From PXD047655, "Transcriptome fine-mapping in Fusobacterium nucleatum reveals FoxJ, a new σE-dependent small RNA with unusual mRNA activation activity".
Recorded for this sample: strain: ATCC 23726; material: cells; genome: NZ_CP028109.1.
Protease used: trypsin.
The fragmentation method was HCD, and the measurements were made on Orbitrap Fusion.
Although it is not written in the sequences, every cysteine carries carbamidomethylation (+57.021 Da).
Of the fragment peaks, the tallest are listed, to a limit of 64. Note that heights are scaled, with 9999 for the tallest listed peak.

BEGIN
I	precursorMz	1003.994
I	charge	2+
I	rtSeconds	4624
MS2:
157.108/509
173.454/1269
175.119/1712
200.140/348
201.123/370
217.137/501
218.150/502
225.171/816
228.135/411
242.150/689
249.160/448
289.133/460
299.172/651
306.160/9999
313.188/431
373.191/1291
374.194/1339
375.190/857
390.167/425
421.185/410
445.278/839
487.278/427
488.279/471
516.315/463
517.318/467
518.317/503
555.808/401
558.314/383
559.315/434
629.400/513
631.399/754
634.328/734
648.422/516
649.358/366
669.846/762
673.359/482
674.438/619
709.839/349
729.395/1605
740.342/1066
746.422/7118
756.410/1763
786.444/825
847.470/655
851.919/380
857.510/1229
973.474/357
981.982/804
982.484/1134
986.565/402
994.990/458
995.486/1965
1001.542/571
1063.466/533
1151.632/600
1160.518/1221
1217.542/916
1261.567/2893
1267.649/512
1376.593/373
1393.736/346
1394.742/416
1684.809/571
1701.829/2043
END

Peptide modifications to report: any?
The answer is no.

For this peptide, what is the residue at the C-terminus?
Arginine (R).

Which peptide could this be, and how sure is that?
RITFIDTPGHEAFTDMR
Match confidence: confident

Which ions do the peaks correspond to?
157.108,y(1)-18
175.119,y(1)
289.133,y(2)-17
306.160,y(2)
421.185,y(3)
631.399,b(5)
634.328,b(11)(2+)
669.846,b(12)(2+)
729.395,b(6)-17
740.342,y(6)
746.422,b(6)
847.470,b(7)
994.990,precursor-18(2+)
995.486,precursor-17(2+)
1001.542,b(9)
1063.466,y(9)
1160.518,y(10)
1261.567,y(11)
1267.649,b(11)
1376.593,y(12)
1684.809,b(15)-17
1701.829,b(15)

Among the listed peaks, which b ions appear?
b5, b6, b7, b9, b11, b12 and b15.